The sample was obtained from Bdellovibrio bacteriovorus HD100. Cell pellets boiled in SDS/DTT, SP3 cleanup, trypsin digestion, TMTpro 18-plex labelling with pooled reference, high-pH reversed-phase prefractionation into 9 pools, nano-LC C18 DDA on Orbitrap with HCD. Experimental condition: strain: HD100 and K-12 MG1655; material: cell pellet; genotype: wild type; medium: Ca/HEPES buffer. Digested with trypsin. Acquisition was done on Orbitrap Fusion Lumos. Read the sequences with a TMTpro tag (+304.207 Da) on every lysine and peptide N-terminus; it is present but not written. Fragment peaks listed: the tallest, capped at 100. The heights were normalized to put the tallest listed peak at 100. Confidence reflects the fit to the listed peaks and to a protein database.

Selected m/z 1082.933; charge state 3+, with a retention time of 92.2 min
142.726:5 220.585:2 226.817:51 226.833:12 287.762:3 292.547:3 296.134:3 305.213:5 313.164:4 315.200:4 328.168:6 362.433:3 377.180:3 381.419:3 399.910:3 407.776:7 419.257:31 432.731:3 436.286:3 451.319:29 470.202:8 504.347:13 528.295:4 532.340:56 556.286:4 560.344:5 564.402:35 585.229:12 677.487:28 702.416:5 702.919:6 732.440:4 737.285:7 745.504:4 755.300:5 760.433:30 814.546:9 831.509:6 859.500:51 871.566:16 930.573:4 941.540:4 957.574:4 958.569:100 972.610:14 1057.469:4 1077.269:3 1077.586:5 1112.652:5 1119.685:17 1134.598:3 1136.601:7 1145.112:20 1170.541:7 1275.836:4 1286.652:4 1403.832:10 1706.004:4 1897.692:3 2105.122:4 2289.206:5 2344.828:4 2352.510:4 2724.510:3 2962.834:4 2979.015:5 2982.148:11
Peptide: NLPMVVPGWEDSTLGNIFTGHIIK (99%)
Calculated mass: 3245.7768 Da | Explained intensity: 73% | Backbone bonds with an ion: 14 of 23 | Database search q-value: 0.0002 | Source protein: Dys protein (dys, Q6MKN9) | Location: 178-201 | Order not shown by the fragments: P3-M4, P7-G8, W9-L14, G15-I17
Fragment annotation:
int(TGH) 296.13
intact tag 305.21
int(PMV) 328.17
y4^2 407.78
b1 419.26
y5^2 436.29
y1 451.32
int(PGWE) 470.20
a2 504.35
b2 532.34
y7^2 560.34
y2 564.40
int(PGWED) 585.23
y3 677.49
y10^2 702.42
y10^2+i 702.92
a4 732.44
b4 760.43
y4 814.55
a5 831.51
b5 859.50
y5 871.57
a6 930.57
b6-NH3 941.54
b6 958.57
y6 972.61
b8 1112.65
y7 1119.69
y18-NH3^2 1136.60
y18^2 1145.11
y10 1403.83
y18 2289.21